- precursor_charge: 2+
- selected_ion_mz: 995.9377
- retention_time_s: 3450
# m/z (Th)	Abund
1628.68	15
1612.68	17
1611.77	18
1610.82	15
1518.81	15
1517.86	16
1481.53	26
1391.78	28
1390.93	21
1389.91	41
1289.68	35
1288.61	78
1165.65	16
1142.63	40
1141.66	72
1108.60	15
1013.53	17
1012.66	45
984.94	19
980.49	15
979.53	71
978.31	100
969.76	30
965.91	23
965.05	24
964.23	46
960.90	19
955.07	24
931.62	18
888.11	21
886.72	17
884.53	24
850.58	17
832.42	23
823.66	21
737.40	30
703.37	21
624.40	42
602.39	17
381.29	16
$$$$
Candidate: SEQEQTFEQM[+15.9949]LNESFK
Chance of being right: 99%
Mass error: -0.9 ppm
Explained intensity: 57%
Backbone bonds with an ion: 11 of 15
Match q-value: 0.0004
From protein: Small subunit ribosomal protein S1 (SAMN02745229_03722, A0A1M6EGE7)
Protein positions: 2-17
Neutral mass: 1989.861 Da
Order taken from the database: S1-E2, Q3-E4, S14-K16
Fragment matches: 381.29 is y3, 624.40 is y5, 737.40 is y6, 884.53 is y7, 1012.66 is y8, 1141.66 is y9, 1288.61 is y10, 1389.91 is y11, 1517.86 is y12, 888.11 is y14++, 602.39 is b5, 703.37 is b6, 850.58 is b7, 1481.53 is b12, 1610.82 is b13, 1628.68 is y13-H2O, 832.42 is b7-H2O, 1013.53 is y8 M+1, 1142.63 is y9 M+1, 1289.68 is y10 M+1, 1390.93 is y11 M+1, 1518.81 is y12 M+1, 1611.77 is b13 M+1

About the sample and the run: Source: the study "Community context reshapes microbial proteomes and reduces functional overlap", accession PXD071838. enzyme=trypsin. The fragments were produced by CID. Fragment m/z values are accurate only to about 0.5.